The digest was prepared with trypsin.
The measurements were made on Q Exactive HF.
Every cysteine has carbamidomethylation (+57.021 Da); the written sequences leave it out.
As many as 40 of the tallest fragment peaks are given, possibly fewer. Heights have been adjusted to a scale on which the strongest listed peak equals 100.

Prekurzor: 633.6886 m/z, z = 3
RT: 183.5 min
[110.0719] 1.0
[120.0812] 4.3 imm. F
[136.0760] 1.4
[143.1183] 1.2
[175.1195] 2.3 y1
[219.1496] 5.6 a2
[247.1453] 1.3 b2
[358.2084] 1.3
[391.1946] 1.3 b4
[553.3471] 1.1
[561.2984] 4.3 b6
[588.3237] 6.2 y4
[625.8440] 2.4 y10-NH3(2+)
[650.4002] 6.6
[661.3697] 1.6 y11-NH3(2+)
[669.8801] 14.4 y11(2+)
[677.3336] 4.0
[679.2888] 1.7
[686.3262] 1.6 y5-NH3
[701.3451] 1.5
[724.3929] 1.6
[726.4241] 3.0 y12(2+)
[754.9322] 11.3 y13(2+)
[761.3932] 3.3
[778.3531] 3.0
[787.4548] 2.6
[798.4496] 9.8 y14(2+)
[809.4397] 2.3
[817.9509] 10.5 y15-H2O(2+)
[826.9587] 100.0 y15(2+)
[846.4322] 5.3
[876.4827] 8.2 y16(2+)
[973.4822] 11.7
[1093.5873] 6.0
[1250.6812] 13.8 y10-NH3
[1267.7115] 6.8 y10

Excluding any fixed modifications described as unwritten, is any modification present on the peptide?
Modifications to report: none.

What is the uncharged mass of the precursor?
Neutral mass = 3 × (m/z − 1.00728) = 1898.044 Da.

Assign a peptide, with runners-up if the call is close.
FVGSGIAPIQLLDEQRR
Estimated confidence: 0.99
Other candidates: none in contention

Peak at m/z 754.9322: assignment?
m/z 754.9322 is y13(2+): the last 13 residues (GIAPIQLLDEQRR), charge 2+.

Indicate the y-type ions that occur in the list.
y1, y4, y10, y11, y12, y13, y14, y15 and y16.

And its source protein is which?
AAA family protein (TGVEG_211690, V4ZB36, Toxoplasma gondii), residues 1211 to 1227 (shared; other genes: 1).

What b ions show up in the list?
b2, b4 and b6.